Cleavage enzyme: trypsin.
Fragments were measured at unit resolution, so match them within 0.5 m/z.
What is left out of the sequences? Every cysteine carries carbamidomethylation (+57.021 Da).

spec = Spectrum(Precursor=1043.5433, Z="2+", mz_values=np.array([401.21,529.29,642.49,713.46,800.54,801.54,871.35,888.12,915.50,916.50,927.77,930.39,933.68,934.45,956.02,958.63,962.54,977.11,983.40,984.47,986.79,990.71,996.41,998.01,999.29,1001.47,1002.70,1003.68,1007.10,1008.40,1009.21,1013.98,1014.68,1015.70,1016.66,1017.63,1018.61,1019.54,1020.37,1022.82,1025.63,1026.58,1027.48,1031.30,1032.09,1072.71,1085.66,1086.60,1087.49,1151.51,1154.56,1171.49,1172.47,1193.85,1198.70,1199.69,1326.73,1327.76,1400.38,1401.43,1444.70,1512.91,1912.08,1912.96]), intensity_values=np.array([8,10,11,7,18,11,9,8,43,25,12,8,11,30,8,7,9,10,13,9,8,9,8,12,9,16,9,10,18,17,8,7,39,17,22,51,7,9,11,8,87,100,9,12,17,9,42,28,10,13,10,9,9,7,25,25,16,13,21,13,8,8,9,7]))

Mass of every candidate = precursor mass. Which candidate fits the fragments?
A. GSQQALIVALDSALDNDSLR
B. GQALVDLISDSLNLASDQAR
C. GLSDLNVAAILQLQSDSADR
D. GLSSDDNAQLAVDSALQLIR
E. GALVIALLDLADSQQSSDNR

Choice D (GLSSDDNAQLAVDSALQLIR).

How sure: 99%
Ions assigned: 915.50 (y8) | 1085.66 (y10) | 1014.68 (y9) | 1086.60 (y10 13C) | 916.50 (y8 13C) | 1198.70 (y11) | 800.54 (y7) | 1015.70 (y9 13C) | 1326.73 (y12) | 1001.47 (b10) | 983.40 (b10-18) | 1327.76 (y12 13C) | 801.54 (y7 13C) | 642.49 (y5) | 529.29 (y4) | 1154.56 (b12-17) | 1171.49 (b12) | 1912.08 (b19) | 1172.47 (b12 13C) | 871.35 (b9-17) | 1444.70 (b15) | 401.21 (y3) | 1912.96 (b19 13C) | 958.63 (y18(2+)) | 713.46 (y6)